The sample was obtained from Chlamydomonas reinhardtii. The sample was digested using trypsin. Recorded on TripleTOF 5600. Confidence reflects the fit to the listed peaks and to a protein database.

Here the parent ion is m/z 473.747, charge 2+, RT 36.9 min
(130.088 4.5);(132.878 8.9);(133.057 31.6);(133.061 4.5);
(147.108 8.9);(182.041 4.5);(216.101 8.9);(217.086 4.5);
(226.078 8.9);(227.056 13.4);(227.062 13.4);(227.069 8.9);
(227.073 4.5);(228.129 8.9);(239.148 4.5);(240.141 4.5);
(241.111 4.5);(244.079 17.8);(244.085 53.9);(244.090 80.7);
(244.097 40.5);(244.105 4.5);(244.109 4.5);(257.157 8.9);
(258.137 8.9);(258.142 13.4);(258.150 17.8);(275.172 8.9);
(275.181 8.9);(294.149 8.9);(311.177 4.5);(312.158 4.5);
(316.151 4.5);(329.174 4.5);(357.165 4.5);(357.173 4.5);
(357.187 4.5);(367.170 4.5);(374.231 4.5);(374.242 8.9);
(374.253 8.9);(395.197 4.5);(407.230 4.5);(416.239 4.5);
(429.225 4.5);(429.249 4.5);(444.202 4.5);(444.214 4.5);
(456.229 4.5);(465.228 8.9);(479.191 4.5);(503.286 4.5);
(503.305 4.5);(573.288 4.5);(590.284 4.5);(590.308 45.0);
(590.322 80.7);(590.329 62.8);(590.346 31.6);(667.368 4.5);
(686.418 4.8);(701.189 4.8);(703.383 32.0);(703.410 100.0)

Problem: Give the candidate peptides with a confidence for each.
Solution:
1) DQISEVQK | confident, 99%

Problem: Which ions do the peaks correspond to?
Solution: y2 (275.172), y3 (374.242), y4 (503.286), y5 (590.308), y6 (703.410), y7²⁺ (416.239), b2 (244.090), b3 (357.173), b4 (444.214), y1-NH3 (130.088), y2-NH3 (258.142), y5-NH3 (573.288), y7-H2O²⁺ (407.230), b2-H2O (226.078), b2-NH3 (227.069), a2 (216.101), precursor-NH3²⁺ (465.228), int. SEV (316.151)

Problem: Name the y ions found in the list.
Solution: y2, y3, y4, y5, y6 and y7.

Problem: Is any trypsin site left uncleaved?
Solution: Missed cleavages: none.

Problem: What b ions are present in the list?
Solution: b2, b3 and b4.